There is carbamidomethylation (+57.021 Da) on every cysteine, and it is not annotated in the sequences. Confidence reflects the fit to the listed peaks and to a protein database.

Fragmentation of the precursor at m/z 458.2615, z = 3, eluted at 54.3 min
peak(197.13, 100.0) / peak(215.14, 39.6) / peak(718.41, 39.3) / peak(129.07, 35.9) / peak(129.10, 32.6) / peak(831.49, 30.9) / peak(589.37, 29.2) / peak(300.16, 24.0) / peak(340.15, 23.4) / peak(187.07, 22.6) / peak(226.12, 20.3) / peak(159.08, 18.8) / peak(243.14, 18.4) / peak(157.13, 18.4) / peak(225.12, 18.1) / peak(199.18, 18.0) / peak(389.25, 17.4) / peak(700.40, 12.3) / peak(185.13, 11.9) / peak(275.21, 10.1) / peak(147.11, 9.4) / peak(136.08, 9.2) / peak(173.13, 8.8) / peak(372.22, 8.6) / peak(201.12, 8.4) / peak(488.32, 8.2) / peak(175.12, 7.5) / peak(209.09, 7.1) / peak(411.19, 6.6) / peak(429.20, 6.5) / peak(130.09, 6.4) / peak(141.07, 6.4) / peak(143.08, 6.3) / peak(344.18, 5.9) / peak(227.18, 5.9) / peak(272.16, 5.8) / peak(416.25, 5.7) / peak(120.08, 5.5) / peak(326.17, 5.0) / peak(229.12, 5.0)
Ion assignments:
147.11 y1
275.21 y2
389.25 y3
488.32 y4
589.37 y5
718.41 y6
831.49 y7
416.25 y7++
429.20 b4
129.10 y1-H2O
130.09 y1-NH3
372.22 y3-NH3
700.40 y6-H2O
225.12 b2-H2O
340.15 b3-H2O
411.19 b4-H2O
215.14 a2
157.13 internal AI-CO
159.08 internal DA-CO
173.13 internal TV-CO
185.13 internal AI
187.07 internal DA
199.18 internal II-CO
201.12 internal TV
227.18 internal II
229.12 internal ID
243.14 internal NK
300.16 internal IDA
326.17 internal IET-H2O
344.18 internal IET
Putative peptide: EIDAIIETVNKK
Match probability: 0.99
Next best: n/a
Mods: none
Chemical formula: C60H105N15O21
Precursor error: +1.3 ppm
Protein: Long-chain-fatty-acid--CoA ligase, putative (TDE_0942, Q73P57)
Residues: 534-545
Organism: Treponema denticola
Order not fixed by the main ion series: E1-A4

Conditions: The origin of the sample is Treponema denticola ATCC 35405. Conditions of this sample: strain: ATCC 35405. The digesting enzyme was trypsin. The spectra come from Q Exactive, and fragmentation was by HCD.